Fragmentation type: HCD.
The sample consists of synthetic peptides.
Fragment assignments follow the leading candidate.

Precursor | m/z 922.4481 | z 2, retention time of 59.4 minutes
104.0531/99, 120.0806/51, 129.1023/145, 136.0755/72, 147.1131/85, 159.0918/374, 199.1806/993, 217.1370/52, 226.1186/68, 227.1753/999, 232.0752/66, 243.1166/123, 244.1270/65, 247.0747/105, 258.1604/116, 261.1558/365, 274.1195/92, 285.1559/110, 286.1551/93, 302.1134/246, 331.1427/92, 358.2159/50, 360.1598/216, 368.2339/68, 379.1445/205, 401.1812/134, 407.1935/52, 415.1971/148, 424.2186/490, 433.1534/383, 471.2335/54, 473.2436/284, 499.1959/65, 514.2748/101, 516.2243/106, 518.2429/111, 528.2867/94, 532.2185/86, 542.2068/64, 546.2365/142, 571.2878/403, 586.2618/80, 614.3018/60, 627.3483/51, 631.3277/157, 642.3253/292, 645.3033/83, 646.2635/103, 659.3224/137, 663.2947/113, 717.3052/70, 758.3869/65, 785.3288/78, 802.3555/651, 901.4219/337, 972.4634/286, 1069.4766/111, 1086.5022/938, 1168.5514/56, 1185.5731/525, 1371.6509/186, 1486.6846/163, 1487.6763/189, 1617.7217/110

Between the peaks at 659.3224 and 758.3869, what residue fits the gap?
Observed 99.0645, residue mass 99.0684, matched to valine (V).

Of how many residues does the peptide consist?
Residues: 15.

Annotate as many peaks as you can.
[(147.1131, "y1"), (261.1558, "y2"), (424.2186, "y3"), (571.2878, "y4"), (642.3253, "y5"), (802.3555, "y6"), (901.4219, "y7"), (972.4634, "y8"), (1086.5022, "y9"), (1185.5731, "y10"), (1371.6509, "y11"), (1486.6846, "y12"), (1617.7217, "y13"), (227.1753, "b2"), (358.2159, "b3"), (473.2436, "b4"), (659.3224, "b5"), (758.3869, "b6"), (129.1023, "y1-18"), (244.1270, "y2-17"), (407.1935, "y3-17"), (785.3288, "y6-17"), (1069.4766, "y9-17"), (1168.5514, "y10-17"), (199.1806, "a2"), (631.3277, "a5"), (232.0752, "internal C(cam)A"), (247.0747, "internal MD"), (258.1604, "internal WV-28"), (274.1195, "internal DW-28"), (285.1559, "internal VNA"), (286.1551, "internal WV"), (302.1134, "internal DW"), (331.1427, "internal AVC(cam)"), (360.1598, "internal LMD"), (379.1445, "internal C(cam)AF"), (401.1812, "internal DWV"), (433.1534, "internal MDW"), (471.2335, "internal WVNA"), (532.2185, "internal MDWV"), (542.2068, "internal C(cam)AFY"), (546.2365, "internal LMDW"), (104.0531, "imm M"), (120.0806, "imm F"), (136.0755, "imm Y"), (159.0918, "imm W"), (1487.6763, "y12 isotope")]

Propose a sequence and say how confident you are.
LLMDWVNAVC(cam)AFYNK, probability 99%

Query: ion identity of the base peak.
The signal at m/z 227.1753 corresponds to b2, namely the first 2 residues (LL), charge 1+.